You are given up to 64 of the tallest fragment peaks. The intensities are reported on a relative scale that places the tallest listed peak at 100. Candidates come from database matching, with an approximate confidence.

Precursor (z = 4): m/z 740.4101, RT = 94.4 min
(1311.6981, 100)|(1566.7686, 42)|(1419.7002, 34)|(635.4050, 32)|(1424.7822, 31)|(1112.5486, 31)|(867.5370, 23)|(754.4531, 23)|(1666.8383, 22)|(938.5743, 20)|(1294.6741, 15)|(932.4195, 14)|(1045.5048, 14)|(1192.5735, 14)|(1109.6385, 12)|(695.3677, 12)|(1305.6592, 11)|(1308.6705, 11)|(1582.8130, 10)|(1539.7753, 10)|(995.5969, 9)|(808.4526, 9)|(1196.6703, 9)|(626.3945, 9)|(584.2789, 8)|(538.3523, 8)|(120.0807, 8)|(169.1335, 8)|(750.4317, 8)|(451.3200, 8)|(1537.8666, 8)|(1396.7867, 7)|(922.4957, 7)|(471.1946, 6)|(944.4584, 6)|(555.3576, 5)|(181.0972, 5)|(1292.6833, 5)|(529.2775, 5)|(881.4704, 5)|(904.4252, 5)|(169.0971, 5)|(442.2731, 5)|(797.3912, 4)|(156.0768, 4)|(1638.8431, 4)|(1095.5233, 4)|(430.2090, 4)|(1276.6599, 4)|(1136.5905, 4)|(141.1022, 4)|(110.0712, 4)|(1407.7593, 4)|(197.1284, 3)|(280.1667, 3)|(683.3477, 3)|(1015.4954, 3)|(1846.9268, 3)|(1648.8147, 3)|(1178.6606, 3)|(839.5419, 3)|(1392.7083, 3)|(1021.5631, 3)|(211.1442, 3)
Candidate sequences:
1. [+304.2071]-HIAQLAGNSDLILPVPAFNVINGGSH, 0.99
Modified residues: a TMTpro tag on the N-terminus; Calculated mass: 2957.6048 Da; Error: +2.2 ppm; Matched intensity: 58%; Backbone bonds with an ion: 21 of 25; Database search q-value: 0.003; Organism: Rattus norvegicus; Measured neutral mass: 2957.611 Da; Termini: one end was not made by the enzyme
Marked peaks: 110.07: imm(H), 120.08: imm(F), 141.10: int. PA-CO, 156.08: y1+, 169.10: int. PA, 169.13: int. PV-CO, 197.13: int. PV, 211.14: int. LP, 430.21: int. PAFN, 442.27: b1+, 471.19: y5+, 529.28: int. PAFNV, 555.36: b2+, 584.28: y6+, 626.39: b3+, 683.35: y7+, 754.45: b4+, 797.39: y8+, 839.54: a5+, 867.54: b5+, 938.57: b6+, 944.46: y9+, 995.60: b7+, 1015.50: y10+, 1095.52: y11-NH3+, 1109.64: b8+, 1112.55: y11+, 1178.66: b9-H2O+, 1196.67: b9+, 1294.67: b10-NH3+, 1308.67: y13+, 1311.70: b10+, 1396.79: a11+, 1407.76: b11-NH3+, 1424.78: b11+, 1537.87: b12+

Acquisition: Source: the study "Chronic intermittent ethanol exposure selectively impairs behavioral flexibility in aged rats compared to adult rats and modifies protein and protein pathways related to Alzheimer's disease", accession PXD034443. The sample is from Rattus norvegicus. Experimental condition: material: hippocampus; time: young adult (8 weeks old at start); tmt mix: ethanol gavage and water gavage rats; fraction: 14. The sample was digested using trypsin. The data come from Q Exactive HF.